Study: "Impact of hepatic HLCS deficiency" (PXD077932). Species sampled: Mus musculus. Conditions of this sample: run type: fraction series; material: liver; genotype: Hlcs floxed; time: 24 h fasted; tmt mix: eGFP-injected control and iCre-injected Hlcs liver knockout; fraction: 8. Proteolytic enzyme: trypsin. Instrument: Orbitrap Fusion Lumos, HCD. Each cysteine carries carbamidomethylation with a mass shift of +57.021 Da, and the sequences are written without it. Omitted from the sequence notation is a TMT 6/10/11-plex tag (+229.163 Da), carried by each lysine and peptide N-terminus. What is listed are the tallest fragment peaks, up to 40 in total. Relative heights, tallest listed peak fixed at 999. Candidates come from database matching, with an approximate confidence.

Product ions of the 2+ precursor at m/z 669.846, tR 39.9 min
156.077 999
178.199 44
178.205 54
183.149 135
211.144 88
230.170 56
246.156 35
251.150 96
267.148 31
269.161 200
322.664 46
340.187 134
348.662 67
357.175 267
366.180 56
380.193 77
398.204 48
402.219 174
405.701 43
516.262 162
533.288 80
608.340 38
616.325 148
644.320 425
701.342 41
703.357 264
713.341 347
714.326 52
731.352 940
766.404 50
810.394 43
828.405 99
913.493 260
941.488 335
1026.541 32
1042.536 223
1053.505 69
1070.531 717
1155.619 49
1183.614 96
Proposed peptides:
1. GDNQSPIELH (confidence 99%)
Chemical formula: C54[13C]4H92N15[15N]O20
Theoretical neutral mass: 1337.6778 Da
Intensity explained: 88%
Cleavages seen: 8 of 9
Protein: Carbonic anhydrase 3 (Ca3, P16015)
Protein positions: 25-34
Neutral mass: 1337.677 Da
Specificity: one end was not made by the enzyme
Annotation:
156.077 999 y1
178.199 44 none
178.205 54 none
183.149 135 internal PI-CO
211.144 88 internal PI
230.170 56 tag ion
246.156 35 none
251.150 96 y2-H2O
267.148 31 none
269.161 200 y2
322.664 46 none
340.187 134 internal PIE
348.662 67 none
357.175 267 none
366.180 56 none
380.193 77 y3-H2O
398.204 48 y3
402.219 174 b2
405.701 43 none
516.262 162 b3
533.288 80 none
608.340 38 y5
616.325 148 a4
644.320 425 b4
701.342 41 none
703.357 264 a5
713.341 347 b5-H2O
714.326 52 b5-NH3
731.352 940 b5
766.404 50 none
810.394 43 b6-H2O
828.405 99 b6
913.493 260 a7
941.488 335 b7
1026.541 32 none
1042.536 223 a8
1053.505 69 b8-NH3
1070.531 717 b8
1155.619 49 a9
1183.614 96 b9